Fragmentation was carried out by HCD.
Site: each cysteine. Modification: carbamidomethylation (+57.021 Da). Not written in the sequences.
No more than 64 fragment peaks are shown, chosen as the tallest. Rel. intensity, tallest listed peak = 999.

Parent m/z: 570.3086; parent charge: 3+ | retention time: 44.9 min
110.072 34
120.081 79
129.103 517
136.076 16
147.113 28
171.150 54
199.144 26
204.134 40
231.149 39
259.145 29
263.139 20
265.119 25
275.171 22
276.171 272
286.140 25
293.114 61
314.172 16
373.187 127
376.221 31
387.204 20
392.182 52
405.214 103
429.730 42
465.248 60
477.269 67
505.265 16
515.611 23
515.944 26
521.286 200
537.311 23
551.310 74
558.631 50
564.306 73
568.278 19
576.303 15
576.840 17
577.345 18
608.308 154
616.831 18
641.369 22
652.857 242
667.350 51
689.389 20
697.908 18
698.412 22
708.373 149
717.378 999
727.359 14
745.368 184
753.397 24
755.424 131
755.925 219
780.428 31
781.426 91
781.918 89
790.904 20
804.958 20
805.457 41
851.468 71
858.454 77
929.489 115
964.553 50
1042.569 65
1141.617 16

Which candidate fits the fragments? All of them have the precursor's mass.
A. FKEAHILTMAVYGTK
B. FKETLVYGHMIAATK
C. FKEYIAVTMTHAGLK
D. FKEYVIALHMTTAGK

Chosen: D (FKEYVIALHMTTAGK). For the b and y ions, the match counts are 7 for A, 7 for B, 11 for C and 26 for D.

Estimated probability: 0.99
Ions assigned:
- Imm-H, 110.072
- Imm-F, 120.081
- y1-H2O, 129.103
- Imm-Y, 136.076
- y1, 147.113
- y2, 204.134
- b2-NH3, 259.145
- internal YV, 263.139
- internal EY-CO, 265.119
- y3, 275.171
- b2, 276.171
- internal EY, 293.114
- y7^2, 373.187
- y4, 376.221
- b3-H2O, 387.204
- internal EYV, 392.182
- b3, 405.214
- y8^2, 429.730
- y9^2, 465.248
- y5, 477.269
- internal EYVI, 505.265
- y14^3, 521.286
- b9^2, 551.310
- precursor-H2O^3, 564.306
- b4, 568.278
- y6, 608.308
- b10^2, 616.831
- y12^2, 652.857
- b5, 667.350
- y13-H2O^2, 708.373
- y13^2, 717.378
- y7-H2O, 727.359
- y7, 745.368
- b13^2, 753.397
- b6, 780.428
- y14^2, 781.426
- b7, 851.468
- y8, 858.454
- y9, 929.489
- b8, 964.553
- y10, 1042.569